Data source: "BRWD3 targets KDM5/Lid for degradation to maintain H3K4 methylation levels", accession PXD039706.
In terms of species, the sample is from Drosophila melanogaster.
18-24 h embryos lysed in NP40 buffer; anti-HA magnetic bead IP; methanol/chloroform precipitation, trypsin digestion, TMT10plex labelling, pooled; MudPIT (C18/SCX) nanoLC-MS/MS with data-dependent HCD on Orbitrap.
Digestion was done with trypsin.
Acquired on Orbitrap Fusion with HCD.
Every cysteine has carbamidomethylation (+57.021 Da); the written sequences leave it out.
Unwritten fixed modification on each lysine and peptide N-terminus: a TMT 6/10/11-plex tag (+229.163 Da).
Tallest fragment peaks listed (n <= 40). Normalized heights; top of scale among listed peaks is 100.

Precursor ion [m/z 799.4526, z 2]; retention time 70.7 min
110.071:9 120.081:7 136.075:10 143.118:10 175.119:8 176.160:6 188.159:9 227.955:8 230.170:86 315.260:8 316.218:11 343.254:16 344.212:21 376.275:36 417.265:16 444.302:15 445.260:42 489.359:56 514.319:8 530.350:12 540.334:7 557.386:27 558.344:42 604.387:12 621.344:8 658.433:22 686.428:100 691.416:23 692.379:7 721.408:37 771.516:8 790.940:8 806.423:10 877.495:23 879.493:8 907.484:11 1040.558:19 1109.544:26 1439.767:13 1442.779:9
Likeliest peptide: NTLYWSDIK
Posterior probability: 99%
Other possibilities: none found
Elemental formula: C69[13C]8H118N14[15N]2O20
Precursor error: -0.7 ppm
Share of listed intensity explained: 62%
Cleavages seen: 8 of 8
Neutral mass: 1596.891 Da
Stretches of unproven order: none
Annotation:
110.071 9 none
120.081 7 none
136.075 10 imm(Y)
143.118 10 none
175.119 8 none
176.160 6 none
188.159 9 none
227.955 8 none
230.170 86 tag ion
315.260 8 none
316.218 11 a1
343.254 16 none
344.212 21 b1
376.275 36 y1
417.265 16 a2
444.302 15 none
445.260 42 b2
489.359 56 y2
514.319 8 none
530.350 12 a3
540.334 7 b3-H2O
557.386 27 none
558.344 42 b3
604.387 12 y3
621.344 8 none
658.433 22 none
686.428 100 none
691.416 23 y4
692.379 7 none
721.408 37 b4
771.516 8 none
790.940 8 parent-NH3++
806.423 10 none
877.495 23 y5
879.493 8 a5
907.484 11 b5
1040.558 19 y6
1109.544 26 b7
1439.767 13 none
1442.779 9 none